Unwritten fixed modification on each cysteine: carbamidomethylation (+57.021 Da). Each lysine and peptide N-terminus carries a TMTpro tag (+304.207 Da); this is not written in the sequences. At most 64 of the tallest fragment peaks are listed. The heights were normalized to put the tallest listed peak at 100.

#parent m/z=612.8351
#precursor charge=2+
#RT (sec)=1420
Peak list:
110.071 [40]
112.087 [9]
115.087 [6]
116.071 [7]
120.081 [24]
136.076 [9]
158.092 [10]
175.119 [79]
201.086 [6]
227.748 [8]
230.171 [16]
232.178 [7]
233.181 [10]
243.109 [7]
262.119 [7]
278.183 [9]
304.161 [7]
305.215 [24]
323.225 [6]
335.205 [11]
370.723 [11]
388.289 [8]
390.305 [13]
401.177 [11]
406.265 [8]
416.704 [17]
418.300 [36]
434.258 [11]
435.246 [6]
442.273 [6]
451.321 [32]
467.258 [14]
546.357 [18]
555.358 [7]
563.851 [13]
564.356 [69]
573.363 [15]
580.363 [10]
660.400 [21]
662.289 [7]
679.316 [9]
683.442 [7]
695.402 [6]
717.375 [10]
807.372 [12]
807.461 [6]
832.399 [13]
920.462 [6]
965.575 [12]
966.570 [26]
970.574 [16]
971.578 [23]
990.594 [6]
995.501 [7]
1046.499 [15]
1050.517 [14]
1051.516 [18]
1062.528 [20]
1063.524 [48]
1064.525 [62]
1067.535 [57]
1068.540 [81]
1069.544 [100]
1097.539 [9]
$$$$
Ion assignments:
y1 +R	175.119
y2 +E	304.161
y5 +NFN	679.316
y6 +Q	807.372
b1 +L	418.300
b2 +Q	546.357
b3 +N	660.400
b4 +F	807.461
y1-NH3	158.092
y3-NH3	401.177
y5-NH3	662.289
a1	390.305
R-NH3 immonium	112.087
F immonium	120.081
intact tag	305.215
Best candidate: LQNFNER
Certainty: 99%
Modifications: only the fixed ones
Explained intensity: 24%
Cleavages seen: 6 of 6
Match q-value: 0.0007
Source protein: Serine/threonine-protein kinase Nek1 (NEK1, Q96PY6)

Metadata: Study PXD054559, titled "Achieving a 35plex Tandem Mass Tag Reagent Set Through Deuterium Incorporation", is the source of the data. In terms of species, the sample is from Homo sapiens. Experimental condition: material: cells. Proteins were proteolysed with trypsin. Fragmentation method: HCD.